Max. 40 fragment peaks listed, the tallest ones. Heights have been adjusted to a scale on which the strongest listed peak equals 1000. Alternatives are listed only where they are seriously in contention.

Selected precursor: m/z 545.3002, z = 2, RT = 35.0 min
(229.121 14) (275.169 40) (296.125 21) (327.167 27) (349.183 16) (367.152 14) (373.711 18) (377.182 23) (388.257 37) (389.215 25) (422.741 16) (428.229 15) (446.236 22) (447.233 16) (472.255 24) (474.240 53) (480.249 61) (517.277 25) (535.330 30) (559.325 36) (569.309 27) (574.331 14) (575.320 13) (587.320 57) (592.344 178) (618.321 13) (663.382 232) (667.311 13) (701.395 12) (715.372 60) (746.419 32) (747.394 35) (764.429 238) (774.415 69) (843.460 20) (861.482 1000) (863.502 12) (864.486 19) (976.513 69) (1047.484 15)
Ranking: {"LDPTAGFLQK": 0.99}
Modified residues: none
Theoretical neutral mass: 1088.5866 Da
Explained intensity: 80%
Cleavages seen: 8 of 9
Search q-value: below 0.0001
Protein's organism: Caulobacter vibrioides
Neutral mass: 1088.586 Da
Order taken from the database: Q9-K10
Interpreted peaks:
275.169 → y2
388.257 → y3
535.330 → y4
592.344 → y5
663.382 → y6
764.429 → y7
861.482 → y8
976.513 → y9
229.121 → b2
575.320 → y5-NH3
746.419 → y7-H2O
747.394 → y7-NH3
373.711 → y7-H2O^2
843.460 → y8-H2O
480.249 → b5-H2O
327.167 → int. PTAG
377.182 → int. TAGF
587.320 → int. PTAGFL

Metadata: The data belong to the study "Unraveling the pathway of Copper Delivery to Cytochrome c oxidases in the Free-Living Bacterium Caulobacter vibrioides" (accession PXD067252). Species sampled: Caulobacter vibrioides NA1000. The sample was digested using trypsin. Recorded on timsTOF Pro.